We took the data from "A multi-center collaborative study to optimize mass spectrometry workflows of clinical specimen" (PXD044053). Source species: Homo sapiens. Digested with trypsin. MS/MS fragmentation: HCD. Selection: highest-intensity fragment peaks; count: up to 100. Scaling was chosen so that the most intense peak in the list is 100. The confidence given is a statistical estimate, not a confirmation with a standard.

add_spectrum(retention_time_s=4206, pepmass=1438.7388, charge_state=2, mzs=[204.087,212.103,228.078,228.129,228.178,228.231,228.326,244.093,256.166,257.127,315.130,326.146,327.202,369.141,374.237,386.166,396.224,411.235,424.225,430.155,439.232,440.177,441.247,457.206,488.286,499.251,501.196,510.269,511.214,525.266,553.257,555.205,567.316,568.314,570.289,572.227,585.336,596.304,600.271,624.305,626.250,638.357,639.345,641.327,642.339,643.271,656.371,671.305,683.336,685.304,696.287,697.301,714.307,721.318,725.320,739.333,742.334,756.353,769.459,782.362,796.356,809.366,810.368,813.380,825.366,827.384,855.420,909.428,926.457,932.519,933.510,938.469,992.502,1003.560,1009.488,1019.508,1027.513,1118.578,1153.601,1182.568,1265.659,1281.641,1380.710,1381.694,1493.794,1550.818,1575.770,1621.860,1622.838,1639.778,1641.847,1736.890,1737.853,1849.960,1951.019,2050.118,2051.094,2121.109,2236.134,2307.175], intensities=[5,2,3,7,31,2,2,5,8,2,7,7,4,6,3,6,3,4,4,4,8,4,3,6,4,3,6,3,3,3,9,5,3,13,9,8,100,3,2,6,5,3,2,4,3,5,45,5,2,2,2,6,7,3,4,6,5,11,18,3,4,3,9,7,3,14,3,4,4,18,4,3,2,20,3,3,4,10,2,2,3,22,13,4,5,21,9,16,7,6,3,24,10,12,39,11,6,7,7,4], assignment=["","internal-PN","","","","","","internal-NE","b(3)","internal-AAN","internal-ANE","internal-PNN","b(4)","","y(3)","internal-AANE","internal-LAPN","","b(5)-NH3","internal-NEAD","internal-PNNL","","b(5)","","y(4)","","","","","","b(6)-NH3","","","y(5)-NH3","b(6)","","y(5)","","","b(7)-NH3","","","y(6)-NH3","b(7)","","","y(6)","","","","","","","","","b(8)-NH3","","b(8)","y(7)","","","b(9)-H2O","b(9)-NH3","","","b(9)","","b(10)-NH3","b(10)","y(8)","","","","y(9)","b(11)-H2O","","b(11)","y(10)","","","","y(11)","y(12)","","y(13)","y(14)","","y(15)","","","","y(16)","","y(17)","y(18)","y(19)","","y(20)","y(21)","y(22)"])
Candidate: AIAANEADAVTLDAGLVYDAYLAPNNLK (confidence 99%)
Modified residues: none
Calculated monoisotopic mass: 2875.4604 Da
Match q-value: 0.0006
Protein match: Serotransferrin (TF, P02787)
Residues whose order the peaks leave open: A1-A3, N26-K28